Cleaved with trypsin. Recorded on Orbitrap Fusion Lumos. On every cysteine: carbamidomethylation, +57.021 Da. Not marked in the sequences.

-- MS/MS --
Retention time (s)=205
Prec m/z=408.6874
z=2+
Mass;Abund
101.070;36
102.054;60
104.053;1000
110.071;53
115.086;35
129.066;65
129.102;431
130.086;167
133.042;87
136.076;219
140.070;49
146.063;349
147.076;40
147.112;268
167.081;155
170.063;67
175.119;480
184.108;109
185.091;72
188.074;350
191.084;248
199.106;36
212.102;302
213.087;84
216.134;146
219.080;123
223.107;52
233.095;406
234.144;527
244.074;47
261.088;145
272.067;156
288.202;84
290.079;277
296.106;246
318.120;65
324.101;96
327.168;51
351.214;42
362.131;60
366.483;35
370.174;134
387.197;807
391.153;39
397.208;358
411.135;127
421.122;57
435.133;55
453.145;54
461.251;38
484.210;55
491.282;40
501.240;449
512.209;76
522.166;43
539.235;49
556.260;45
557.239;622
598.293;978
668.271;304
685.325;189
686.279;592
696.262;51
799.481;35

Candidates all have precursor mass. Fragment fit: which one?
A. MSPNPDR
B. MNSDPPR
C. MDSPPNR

Option A: MSPNPDR. Ion types: b and y; matched: 6 for A, 2 for B and 2 for C.

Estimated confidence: probable
Peak labels:
104.05 Imm-M
175.12 y1
191.08 a2
219.08 b2
370.17 y3-NH3
387.20 y3
484.21 y4-NH3
501.24 y4
598.29 y5
685.33 y6